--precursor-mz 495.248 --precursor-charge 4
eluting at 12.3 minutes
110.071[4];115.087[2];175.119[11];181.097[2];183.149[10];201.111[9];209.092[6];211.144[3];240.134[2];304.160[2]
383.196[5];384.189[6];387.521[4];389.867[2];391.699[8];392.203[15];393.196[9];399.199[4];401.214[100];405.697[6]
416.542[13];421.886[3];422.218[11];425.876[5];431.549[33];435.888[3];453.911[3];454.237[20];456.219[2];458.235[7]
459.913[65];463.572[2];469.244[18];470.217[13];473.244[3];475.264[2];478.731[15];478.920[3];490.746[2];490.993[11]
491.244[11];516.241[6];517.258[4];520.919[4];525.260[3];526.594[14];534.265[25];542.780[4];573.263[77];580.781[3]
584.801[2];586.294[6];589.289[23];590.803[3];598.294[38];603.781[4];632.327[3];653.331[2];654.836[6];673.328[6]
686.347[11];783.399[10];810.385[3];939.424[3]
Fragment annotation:
y1 175.119
y2 304.160
y3 401.214
y3 2+ 201.111
y4 516.241
y5 573.263
y6 686.347
y7 783.399
y7 2+ 392.203
y10 2+ 584.801
y11 2+ 653.331
y11 3+ 435.888
b4 458.235
b5 586.294
b6 673.328
b7 810.385
b7 2+ 405.697
b8 939.424
b8 2+ 470.217
b9 2+ 534.265
b10 2+ 598.294
b10 3+ 399.199
b11 3+ 431.549
b12 3+ 469.244
b14 3+ 526.594
y3-NH3 384.189
b9-H2O 2+ 525.260
b10-H2O 2+ 589.289
parent-H2O 4+ 490.746
parent-NH3 4+ 490.993
internal PL-CO 183.149
internal PL 211.144
immonium H 110.071
parent-NH3 4+ 13C 491.244
Leading candidate: TRAEQSHEKQPLGDPER
Match confidence: 99%
PTMs: none | Molecular formula: C81H132N28O30 | Theoretical neutral mass: 1976.9664 Da | Residues whose order the peaks leave open: T1-E4

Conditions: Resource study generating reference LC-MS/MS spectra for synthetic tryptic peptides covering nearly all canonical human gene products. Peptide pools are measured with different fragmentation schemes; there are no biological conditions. The sample: run type: standard. Fragmentation mode: HCD. Sample: chemically synthesised peptides.